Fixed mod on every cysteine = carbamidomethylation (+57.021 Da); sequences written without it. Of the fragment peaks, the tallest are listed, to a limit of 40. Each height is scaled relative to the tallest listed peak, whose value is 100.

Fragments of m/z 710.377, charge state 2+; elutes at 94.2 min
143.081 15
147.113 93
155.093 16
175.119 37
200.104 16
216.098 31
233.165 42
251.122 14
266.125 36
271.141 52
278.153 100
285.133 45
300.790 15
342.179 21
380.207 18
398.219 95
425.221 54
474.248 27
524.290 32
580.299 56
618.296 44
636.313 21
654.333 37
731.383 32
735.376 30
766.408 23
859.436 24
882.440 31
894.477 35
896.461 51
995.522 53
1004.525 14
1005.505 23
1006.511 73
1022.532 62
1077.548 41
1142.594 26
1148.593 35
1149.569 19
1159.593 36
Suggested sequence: IFHQQLEVFMK - near certain, 99%
Modifications: none; Molecular formula: C67H102N16O16S; Calculated mass: 1418.7380 Da; Intensity explained: 61%; Cleavages seen: 8 of 10; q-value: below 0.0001; Measured neutral mass: 1418.739 Da
Ion assignments: {"y1": 147.113, "a2": 233.165, "int. HQ": 266.125, "y2": 278.153, "int. FH": 285.133, "b3-H2O": 380.207, "b3": 398.219, "y3": 425.221, "y4": 524.290, "y9++": 580.299, "b5": 654.333, "y6": 766.408, "y7": 894.477, "b7": 896.461, "b8": 995.522, "y8-H2O": 1004.525, "y8-NH3": 1005.505, "y8": 1022.532, "b9": 1142.594, "y9": 1159.593}

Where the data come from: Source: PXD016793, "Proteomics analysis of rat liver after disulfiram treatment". Sampled organism(s): Rattus norvegicus. Recorded for this sample: strain: Sprague-Dawley; material: liver; treatment: disulfiram; dose: 100 mg/kg body weight; medium: standard diet; time: 12 weeks. Digestion enzyme: trypsin. Tandem mass spectra were obtained on Q Exactive by means of HCD fragmentation.